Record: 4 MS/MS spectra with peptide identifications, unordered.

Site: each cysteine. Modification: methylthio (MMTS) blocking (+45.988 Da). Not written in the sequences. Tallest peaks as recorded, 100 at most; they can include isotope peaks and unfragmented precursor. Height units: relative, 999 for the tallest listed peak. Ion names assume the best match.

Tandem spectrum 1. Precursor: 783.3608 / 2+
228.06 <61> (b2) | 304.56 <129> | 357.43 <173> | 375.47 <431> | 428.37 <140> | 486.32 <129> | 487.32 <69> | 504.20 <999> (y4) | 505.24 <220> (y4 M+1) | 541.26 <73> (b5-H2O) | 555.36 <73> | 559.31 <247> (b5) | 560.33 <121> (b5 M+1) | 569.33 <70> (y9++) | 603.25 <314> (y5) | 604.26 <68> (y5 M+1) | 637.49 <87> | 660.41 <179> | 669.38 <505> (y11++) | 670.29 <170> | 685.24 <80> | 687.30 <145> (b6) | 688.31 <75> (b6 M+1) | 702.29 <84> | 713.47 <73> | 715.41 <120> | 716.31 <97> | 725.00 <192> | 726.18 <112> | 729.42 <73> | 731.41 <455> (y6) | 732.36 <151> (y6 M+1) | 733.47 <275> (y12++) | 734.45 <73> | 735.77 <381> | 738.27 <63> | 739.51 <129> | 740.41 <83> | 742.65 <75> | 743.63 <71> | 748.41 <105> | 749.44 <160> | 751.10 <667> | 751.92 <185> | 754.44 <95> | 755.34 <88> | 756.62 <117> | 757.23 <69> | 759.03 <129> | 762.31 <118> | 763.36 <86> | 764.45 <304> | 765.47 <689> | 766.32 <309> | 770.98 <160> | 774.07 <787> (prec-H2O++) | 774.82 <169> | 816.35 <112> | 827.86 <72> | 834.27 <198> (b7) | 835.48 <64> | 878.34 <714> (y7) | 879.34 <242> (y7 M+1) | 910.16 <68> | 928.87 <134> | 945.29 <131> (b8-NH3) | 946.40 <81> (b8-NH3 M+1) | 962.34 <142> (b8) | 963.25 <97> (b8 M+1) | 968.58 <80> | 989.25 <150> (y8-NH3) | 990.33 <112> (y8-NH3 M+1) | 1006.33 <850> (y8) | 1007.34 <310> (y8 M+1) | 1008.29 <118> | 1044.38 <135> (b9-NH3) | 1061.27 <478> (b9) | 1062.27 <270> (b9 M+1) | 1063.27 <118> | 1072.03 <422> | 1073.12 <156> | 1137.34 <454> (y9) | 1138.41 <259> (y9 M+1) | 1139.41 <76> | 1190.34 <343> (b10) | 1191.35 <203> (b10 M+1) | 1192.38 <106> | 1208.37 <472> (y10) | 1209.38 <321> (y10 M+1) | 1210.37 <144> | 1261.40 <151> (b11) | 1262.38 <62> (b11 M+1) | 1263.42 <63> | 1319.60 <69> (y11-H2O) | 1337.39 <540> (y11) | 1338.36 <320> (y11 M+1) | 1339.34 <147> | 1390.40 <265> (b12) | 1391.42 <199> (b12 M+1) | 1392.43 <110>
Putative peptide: VQEAMQM[+15.9949]QVEAER selected as M+1
Probability correct: 0.99
Explained intensity: 58%; Backbone bonds with an ion: 12 of 12; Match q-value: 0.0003; Protein match: Band 7 domain-containing protein (BEMITA_LOCUS877, A0A9P0EXP3); Protein positions: 195-207

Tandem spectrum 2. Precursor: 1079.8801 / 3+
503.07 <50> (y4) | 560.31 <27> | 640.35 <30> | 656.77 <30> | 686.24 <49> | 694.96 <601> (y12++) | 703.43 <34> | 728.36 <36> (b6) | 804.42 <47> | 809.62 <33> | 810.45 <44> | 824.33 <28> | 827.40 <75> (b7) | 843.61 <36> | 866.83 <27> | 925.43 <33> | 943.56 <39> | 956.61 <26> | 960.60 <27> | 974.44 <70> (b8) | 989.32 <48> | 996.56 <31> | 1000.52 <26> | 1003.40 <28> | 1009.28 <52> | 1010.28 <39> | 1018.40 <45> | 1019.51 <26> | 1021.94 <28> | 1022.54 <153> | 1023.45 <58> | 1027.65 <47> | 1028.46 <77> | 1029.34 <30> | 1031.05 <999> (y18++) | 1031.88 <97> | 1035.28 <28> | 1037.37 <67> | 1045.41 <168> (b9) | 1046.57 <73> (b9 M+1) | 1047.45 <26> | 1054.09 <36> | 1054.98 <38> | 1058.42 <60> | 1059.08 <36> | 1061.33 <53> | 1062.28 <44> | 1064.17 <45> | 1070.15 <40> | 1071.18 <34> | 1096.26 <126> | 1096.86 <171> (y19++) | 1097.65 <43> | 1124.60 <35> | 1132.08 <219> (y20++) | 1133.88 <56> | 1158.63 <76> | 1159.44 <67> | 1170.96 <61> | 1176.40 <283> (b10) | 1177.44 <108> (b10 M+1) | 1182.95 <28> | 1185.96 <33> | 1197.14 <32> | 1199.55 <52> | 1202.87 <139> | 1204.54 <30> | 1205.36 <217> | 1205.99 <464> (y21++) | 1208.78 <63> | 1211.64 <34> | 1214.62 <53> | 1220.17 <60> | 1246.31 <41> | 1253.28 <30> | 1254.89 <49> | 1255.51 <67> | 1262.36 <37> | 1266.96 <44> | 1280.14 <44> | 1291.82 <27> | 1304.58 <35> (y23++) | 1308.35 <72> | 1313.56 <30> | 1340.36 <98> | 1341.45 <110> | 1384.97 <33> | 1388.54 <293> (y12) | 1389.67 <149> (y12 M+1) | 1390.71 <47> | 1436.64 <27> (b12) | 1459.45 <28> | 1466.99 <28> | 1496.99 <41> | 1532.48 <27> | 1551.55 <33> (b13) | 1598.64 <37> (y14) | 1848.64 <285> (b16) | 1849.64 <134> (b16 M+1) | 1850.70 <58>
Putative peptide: WVNTQVVFAMPYDSPIPGYQNNIVNTLR selected as M+1
Probability correct: 0.99
Explained intensity: 52%; Backbone bonds with an ion: 11 of 27; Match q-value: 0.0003; Protein match: Alpha-1,4 glucan phosphorylase (BEMITA_LOCUS5822, A0A7S5LJY3); Protein positions: 216-243

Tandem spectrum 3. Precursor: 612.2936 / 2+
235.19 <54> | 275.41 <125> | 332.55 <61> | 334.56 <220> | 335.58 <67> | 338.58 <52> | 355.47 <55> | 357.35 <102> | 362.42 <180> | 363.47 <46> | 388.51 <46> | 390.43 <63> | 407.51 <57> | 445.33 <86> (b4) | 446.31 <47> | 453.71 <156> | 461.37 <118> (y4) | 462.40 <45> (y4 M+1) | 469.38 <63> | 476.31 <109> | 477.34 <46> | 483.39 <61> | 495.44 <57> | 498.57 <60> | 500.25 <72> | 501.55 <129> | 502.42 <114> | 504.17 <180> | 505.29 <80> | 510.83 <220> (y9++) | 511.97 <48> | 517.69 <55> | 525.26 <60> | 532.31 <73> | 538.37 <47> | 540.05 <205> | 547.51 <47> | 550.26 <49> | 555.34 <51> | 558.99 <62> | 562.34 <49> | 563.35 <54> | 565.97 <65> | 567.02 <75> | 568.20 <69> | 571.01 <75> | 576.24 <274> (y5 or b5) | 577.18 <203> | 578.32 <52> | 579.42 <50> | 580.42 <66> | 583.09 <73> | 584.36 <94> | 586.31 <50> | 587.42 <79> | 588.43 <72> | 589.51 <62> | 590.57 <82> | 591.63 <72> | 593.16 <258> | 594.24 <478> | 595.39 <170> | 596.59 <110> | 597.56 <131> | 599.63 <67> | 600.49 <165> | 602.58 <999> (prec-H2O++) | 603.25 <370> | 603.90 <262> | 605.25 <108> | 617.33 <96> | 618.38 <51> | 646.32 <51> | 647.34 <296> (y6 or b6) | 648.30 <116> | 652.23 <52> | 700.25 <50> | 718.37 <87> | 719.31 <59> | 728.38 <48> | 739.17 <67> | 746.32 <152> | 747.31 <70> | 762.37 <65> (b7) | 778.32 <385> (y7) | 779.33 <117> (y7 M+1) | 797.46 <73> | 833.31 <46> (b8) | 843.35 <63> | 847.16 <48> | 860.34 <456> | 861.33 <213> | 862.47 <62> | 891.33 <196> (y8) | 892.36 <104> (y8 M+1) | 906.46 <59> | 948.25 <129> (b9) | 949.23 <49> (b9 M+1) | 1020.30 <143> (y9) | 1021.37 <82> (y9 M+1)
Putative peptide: AMELMADADKK selected as M+1
Probability correct: 0.99
Explained intensity: 29%; Backbone bonds with an ion: 6 of 10; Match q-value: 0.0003; Protein match: Alpha-soluble NSF attachment protein (BEMITA_LOCUS9372, A0A9P0AD84); Protein positions: 53-63

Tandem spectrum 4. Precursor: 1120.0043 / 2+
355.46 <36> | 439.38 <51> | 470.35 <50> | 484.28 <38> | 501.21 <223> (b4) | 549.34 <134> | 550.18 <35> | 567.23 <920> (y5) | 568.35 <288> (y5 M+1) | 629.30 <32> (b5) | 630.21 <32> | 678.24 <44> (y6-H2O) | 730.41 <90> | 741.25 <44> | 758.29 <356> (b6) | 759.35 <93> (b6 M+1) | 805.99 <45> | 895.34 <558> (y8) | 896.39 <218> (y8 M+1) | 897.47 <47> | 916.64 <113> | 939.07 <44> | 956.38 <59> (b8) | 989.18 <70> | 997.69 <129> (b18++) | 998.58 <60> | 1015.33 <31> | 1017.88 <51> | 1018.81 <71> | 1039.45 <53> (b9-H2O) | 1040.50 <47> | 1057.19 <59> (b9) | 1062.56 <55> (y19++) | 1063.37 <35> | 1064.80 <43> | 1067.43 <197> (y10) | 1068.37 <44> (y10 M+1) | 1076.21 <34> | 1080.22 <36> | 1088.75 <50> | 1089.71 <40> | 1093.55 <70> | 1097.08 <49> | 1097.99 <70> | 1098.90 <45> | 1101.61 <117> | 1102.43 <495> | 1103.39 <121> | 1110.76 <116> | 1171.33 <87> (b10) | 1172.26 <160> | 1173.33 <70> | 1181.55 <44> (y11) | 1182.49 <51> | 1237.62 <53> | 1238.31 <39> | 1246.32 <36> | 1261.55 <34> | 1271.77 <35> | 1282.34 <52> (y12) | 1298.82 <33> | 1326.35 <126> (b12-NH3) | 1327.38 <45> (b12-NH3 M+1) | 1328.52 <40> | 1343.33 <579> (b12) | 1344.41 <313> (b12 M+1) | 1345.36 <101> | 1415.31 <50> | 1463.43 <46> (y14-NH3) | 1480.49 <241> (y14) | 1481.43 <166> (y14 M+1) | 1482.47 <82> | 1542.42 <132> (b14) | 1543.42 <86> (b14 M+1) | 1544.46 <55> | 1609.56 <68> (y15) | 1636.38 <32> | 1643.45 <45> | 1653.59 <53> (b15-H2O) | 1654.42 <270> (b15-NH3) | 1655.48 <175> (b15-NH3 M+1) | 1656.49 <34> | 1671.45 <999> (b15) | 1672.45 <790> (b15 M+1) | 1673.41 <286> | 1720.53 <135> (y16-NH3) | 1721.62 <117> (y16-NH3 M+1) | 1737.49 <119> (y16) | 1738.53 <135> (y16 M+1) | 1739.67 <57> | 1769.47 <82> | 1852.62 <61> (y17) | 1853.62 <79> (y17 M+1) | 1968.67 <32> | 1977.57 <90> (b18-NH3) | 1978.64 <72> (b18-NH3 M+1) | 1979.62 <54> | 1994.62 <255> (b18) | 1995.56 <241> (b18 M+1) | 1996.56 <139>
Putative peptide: NRDDQEPTTNGDAQEPPEPK selected as M+1
Probability correct: 0.85
Lower-ranked matches: NRDDQEPTTN[+0.9840]GDAQEPPEPK (0.15)
Explained intensity: 69%; Backbone bonds with an ion: 12 of 19; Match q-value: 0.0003; Protein match: Hyaluronan/mRNA-binding protein domain-containing protein (BEMITA_LOCUS2887, A0A9P0EXT2); Protein positions: 375-394

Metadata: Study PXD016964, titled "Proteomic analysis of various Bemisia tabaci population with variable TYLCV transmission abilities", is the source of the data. The specimen is from Bemisia tabaci. The sample: material: whole adult insects; medium: cotton seedlings. For digestion, trypsin was used. The mass spectrometer used for acquisition was LTQ Orbitrap Velos. The fragment scans are low resolution (about ±0.5 m/z).